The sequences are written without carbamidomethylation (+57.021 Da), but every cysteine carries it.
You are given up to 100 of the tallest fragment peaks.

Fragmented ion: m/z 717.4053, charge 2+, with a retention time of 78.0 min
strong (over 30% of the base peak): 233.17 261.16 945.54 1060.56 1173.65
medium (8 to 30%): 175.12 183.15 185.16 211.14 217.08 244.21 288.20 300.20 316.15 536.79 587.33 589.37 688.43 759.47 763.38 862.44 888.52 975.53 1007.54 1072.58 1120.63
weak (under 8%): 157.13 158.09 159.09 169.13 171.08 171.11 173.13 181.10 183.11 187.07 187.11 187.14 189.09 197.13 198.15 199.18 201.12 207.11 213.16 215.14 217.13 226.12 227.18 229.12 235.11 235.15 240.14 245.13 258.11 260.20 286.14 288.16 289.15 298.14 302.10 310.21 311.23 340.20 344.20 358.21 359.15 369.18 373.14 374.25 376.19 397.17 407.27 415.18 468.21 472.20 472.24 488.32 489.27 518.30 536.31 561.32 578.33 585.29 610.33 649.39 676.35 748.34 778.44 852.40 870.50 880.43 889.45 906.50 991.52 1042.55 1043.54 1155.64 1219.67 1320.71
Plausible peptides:
- LFLN[Deamidated]GEAVTSIIR (0.99)
Elemental formula: C65H108N16O20 | Calculated mass: 1432.7926 Da | Precursor mass error: +2.4 ppm | Matched intensity: 59% | Cleavages seen: 11 of 12 | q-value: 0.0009 | Protein: Importin N-terminal domain-containing protein (EHI_171760, C4MAH1) | Position in protein: 465-477 | Organism: Entamoeba histolytica | Measured neutral mass: 1432.796 Da | Stretches of unproven order: S10-I11
Ions assigned:
- y1-NH3, 158.09
- TS-H2O internal, 171.08
- AV internal, 171.11
- VT-CO internal, 173.13
- y1, 175.12
- VT-H2O internal, 183.11
- GE internal, 187.07
- TS internal, 189.09
- II-CO internal, 199.18
- VT internal, 201.12
- II internal, 227.18
- LN[Deamidated] internal, 229.12
- a2, 233.17
- GEA internal, 258.11
- b2, 261.16
- LN[Deamidated]G internal, 286.14
- VTS internal, 288.16
- y2, 288.20
- N[Deamidated]GE internal, 302.10
- N[Deamidated]GEA internal, 373.14
- b3, 374.25
- FLN[Deamidated] internal, 376.19
- LN[Deamidated]GE internal, 415.18
- b4-NH3, 472.24
- y4, 488.32
- b4, 489.27
- y11-H2O^2+, 578.33
- y11^2+, 587.33
- y5, 589.37
- y6, 688.43
- y7, 759.47
- y8-H2O, 870.50
- y8, 888.52
- y9, 945.54
- y10-H2O, 1042.55
- y10-NH3, 1043.54
- y10, 1060.56
- y11-H2O, 1155.64
- y11, 1173.65
- y12, 1320.71

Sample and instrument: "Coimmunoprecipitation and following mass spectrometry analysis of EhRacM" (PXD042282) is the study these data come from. Sample origin: Entamoeba histolytica HM-1:IMSS. Recorded for this sample: strain: HM-1:IMSS; material: trophozoites; genotype: HA-EhRacM overexpression; treatment: DSP crosslinking; medium: BIS medium; extract: anti-HA co-immunoprecipitation eluate. For digestion, trypsin was used. Mass spectrometer: Orbitrap Fusion Lumos.